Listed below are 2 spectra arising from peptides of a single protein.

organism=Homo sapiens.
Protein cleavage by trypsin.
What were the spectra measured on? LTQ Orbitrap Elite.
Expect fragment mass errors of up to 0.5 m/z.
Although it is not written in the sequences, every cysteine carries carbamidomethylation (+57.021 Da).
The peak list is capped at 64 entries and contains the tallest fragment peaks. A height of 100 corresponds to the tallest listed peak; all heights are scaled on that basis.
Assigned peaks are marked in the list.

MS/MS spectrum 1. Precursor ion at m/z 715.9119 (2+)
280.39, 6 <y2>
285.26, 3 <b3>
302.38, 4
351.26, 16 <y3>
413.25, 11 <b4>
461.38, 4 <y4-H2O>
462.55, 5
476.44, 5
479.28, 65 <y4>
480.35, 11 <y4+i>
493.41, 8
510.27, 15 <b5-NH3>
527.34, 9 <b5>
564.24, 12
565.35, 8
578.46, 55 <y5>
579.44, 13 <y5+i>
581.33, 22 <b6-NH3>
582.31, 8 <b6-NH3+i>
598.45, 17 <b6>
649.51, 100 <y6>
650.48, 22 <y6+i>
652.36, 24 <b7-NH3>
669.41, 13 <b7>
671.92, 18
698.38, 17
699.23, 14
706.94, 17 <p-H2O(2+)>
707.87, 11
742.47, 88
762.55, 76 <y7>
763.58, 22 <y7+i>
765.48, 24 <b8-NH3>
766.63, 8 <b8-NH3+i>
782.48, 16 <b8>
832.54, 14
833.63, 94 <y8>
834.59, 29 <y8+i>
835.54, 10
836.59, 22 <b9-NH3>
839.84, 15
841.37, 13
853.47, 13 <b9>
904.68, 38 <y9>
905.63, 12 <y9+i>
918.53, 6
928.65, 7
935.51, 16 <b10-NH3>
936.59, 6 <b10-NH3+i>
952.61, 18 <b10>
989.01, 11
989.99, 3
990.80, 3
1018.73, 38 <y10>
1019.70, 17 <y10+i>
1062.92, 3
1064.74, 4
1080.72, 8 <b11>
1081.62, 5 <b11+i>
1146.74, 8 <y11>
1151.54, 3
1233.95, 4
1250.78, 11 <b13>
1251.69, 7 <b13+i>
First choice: LGNQNAALAVQAVR[Label:13C(6)]
Match confidence: firm

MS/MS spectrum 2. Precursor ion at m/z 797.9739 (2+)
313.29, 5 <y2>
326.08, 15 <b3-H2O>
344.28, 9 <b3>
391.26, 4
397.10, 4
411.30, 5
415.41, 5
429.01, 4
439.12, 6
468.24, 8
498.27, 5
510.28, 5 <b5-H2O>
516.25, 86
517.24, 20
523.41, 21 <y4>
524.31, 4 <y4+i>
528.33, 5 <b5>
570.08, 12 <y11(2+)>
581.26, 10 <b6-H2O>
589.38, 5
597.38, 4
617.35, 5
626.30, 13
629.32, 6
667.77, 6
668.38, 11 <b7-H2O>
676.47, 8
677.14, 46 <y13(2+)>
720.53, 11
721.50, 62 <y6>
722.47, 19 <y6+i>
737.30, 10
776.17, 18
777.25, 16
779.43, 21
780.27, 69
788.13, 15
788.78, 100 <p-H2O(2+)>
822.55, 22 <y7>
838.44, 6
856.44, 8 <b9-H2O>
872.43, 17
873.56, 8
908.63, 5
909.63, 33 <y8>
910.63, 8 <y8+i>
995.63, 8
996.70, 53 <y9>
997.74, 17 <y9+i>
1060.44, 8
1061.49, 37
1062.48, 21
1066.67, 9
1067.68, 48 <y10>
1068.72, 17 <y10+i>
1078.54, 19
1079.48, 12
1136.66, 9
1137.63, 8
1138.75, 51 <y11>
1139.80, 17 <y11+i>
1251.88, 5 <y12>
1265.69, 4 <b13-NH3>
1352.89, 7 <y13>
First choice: IETIAASSTPTPIR[Label:13C(6)]K[Label:2H(4)]
Match confidence: firm

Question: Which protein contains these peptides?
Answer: Arf-GAP with GTPase, ANK repeat and PH domain-containing protein 3 (AGAP3, Q96P47).

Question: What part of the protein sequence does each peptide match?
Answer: IETIAASSTPTPIRK (316-330), LGNQNAALAVQAVR (620-633).

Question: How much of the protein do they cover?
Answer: The peptides include 29 of the 875 residues of the protein (3%).